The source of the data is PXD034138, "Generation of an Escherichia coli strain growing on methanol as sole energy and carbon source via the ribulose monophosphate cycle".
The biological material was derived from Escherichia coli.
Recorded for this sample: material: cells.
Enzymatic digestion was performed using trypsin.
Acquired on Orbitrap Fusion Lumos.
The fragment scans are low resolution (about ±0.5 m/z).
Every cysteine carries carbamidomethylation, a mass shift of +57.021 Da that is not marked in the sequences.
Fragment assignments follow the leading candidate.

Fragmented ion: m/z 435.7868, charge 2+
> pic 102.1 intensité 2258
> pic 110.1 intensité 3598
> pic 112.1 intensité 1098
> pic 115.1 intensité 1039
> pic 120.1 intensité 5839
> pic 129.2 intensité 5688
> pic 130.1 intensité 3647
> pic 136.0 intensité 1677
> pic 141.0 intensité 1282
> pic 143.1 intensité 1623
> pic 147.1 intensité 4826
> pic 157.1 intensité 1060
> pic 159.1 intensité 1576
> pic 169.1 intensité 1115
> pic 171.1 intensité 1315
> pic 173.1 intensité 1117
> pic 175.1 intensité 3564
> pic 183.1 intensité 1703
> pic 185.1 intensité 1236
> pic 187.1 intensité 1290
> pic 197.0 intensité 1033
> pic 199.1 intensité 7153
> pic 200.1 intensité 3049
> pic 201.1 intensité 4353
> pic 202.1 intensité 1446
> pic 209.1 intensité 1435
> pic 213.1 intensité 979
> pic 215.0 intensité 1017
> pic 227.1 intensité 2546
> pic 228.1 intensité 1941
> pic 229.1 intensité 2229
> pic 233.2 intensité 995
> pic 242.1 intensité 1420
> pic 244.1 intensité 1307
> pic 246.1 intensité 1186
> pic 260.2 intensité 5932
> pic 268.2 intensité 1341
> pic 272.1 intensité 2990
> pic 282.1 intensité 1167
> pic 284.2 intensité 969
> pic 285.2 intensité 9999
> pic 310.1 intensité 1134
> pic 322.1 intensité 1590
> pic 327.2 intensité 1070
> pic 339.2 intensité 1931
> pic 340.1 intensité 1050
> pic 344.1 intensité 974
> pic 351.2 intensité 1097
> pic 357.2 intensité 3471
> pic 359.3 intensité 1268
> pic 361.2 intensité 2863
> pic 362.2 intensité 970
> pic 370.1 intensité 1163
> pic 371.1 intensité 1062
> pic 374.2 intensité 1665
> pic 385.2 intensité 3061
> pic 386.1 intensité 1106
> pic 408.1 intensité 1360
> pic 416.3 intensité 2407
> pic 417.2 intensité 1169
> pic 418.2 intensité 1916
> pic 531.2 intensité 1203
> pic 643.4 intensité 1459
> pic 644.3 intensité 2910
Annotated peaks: y1 = 147.1; y2 = 260.2; y3 = 359.3; y4 = 416.3; y5 = 531.2; y6 = 644.3; b2 = 227.1; y1-18 = 129.2; b2-18 = 209.1; a2 = 199.1
Best candidate: LIIDGVLK
Confidence: confident, 99%
Modifications: none
Chemical formula: C41H75N9O11
Calculated mass: 869.5586 Da
Precursor mass error: +0.5 ppm
Matched intensity: 25%
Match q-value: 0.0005
Protein match: Glc operon transcriptional activator (glcC, P0ACL5)
Protein positions: 19-26
Order taken from the database: none